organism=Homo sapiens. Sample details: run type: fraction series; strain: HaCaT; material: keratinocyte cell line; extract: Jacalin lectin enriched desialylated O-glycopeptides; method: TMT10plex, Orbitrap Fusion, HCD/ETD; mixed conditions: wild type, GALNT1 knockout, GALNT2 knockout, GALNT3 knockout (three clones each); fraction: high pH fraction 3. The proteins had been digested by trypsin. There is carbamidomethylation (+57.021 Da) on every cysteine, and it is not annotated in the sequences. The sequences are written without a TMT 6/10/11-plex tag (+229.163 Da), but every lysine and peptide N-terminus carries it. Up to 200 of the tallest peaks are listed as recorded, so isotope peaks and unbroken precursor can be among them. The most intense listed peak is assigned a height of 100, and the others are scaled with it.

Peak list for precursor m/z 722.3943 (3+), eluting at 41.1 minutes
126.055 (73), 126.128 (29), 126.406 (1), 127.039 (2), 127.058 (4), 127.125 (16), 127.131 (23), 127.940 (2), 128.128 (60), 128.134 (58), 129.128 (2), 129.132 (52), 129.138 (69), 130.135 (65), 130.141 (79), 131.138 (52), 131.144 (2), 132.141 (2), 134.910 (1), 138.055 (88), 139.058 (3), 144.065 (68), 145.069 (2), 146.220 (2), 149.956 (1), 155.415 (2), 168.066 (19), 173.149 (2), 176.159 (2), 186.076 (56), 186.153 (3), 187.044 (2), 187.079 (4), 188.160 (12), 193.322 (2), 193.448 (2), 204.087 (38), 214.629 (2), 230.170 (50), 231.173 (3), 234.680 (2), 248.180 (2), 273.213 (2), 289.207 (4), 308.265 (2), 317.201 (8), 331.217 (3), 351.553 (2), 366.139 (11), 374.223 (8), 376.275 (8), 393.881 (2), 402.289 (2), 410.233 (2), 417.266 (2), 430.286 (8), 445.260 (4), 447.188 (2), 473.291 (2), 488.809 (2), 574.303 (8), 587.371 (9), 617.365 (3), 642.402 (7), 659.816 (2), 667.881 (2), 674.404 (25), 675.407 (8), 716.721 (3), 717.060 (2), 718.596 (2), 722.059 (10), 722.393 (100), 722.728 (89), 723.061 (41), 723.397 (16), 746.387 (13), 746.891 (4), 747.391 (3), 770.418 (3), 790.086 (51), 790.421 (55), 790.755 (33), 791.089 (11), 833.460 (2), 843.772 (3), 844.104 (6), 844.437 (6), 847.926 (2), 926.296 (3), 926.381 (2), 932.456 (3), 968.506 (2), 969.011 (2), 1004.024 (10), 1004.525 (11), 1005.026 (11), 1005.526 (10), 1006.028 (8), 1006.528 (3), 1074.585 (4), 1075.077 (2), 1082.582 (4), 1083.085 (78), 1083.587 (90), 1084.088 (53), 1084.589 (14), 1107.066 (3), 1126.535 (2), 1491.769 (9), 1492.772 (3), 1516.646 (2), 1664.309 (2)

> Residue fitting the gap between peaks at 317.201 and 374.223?
The peaks are 57.022 apart, matching glycine (G) with residue mass 57.021.

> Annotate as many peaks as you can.
y_1 = 376.28, y_3 = 587.37, y_4 = 674.40, y_7^2+ = 617.37, y_8^2+ = 667.88, b_1 = 317.20, b_2 = 374.22, b_3 = 445.26, b_4 = 574.30, b_7 = 932.46, b_10 = 1491.77, b_10^2+ = 746.39, y_2-NH3 = 473.29, a_1 = 289.21, a_3 = 417.27, precursor-NH3^3+ = 716.72, precursor^3+ = 722.39, precursor^2+ = 1083.09, tag ion = 230.17, reporter ion = 126.13, reporter ion = 127.13, reporter ion = 127.13, reporter ion = 128.13, reporter ion = 128.13, reporter ion = 129.13, reporter ion = 129.13, reporter ion = 129.14, reporter ion = 130.14, reporter ion = 130.14, reporter ion = 131.14, reporter ion = 131.14, reporter ion 13C = 132.14, tag ion 13C = 231.17, y_4 13C = 675.41, precursor-NH3^3+ 13C = 717.06, precursor^3+ 13C = 722.73, precursor^3+ 13C2 = 723.06, precursor^3+ 13C3 = 723.40, b_10^2+ 13C = 746.89, b_10^2+ 13C2 = 747.39, precursor^2+ 13C = 1083.59, precursor^2+ 13C2 = 1084.09, precursor^2+ 13C3 = 1084.59, b_10 13C = 1492.77

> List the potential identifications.
SGAEEQTSKDSPNK - 0.99

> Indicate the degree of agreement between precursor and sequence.
The calculated value is m/z 722.3933, and the resulting error is +1.4 ppm.

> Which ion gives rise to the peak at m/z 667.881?
The m/z 667.881 peak is y_8^2+, meaning the last 8 residues (TSKDSPNK), charge 2+.

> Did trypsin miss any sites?
1; cleavage was missed after K9.